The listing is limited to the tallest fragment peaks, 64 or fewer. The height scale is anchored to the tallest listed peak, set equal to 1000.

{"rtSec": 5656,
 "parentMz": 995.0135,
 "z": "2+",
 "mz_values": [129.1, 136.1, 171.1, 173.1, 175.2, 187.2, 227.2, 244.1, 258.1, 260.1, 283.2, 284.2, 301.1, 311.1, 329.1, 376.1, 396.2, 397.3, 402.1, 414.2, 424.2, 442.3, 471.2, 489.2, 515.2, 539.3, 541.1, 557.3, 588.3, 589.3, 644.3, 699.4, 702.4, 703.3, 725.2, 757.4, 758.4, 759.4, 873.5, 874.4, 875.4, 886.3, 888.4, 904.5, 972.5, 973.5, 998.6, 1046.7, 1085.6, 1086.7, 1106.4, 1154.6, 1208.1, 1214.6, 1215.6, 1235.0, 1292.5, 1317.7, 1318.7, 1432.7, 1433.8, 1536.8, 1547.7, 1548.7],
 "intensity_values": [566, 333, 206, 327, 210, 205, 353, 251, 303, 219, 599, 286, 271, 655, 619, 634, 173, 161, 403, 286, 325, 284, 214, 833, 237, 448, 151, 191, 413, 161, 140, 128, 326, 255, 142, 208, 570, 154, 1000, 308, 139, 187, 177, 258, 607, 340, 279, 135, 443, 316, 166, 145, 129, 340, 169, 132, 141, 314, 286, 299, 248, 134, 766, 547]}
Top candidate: LGGTIDDCELVDGLVLTQK, 99%
Precursor neutral mass: 1988.012 Da
Stretches of unproven order: L1-G2, G3-T4, G13-L14, T17-K19
Peak labels:
- y1-H2O+, 129.1
- b2+, 171.1
- y2-NH3+, 258.1
- a4+, 301.1
- b4-H2O+, 311.1
- b4+, 329.1
- y3+, 376.1
- a5+, 414.2
- b5-H2O+, 424.2
- b5+, 442.3
- y4-H2O+, 471.2
- y4+, 489.2
- b6-H2O+, 539.3
- b6+, 557.3
- y5+, 588.3
- y5+ 13C, 589.3
- a7+, 644.3
- y7+, 758.4
- y7+ 13C, 759.4
- y8+, 873.5
- y8+ 13C, 874.4
- b9-H2O+, 886.3
- b9+, 904.5
- y9+, 972.5
- y9+ 13C, 973.5
- y10+, 1085.6
- y10+ 13C, 1086.7
- y11+, 1214.6
- y11+ 13C, 1215.6
- y12+, 1317.7
- y12+ 13C, 1318.7
- y13+, 1432.7
- y13+ 13C, 1433.8
- y14+, 1547.7
- y14+ 13C, 1548.7

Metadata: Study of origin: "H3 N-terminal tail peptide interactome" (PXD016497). The sample was taken from Xenopus laevis. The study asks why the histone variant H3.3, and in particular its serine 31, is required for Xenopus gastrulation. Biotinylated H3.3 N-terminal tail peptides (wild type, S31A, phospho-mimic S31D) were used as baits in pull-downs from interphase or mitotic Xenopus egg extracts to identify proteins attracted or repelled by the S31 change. Sample details: material: egg extract; extract: biotinylated H3.3 N-terminal tail peptide pull-down, streptavidin beads. Digestion enzyme: trypsin. The instrument in this experiment was Orbitrap Fusion; ions were fragmented by HCD. Fragment masses are of low resolution, good to about 0.5 m/z.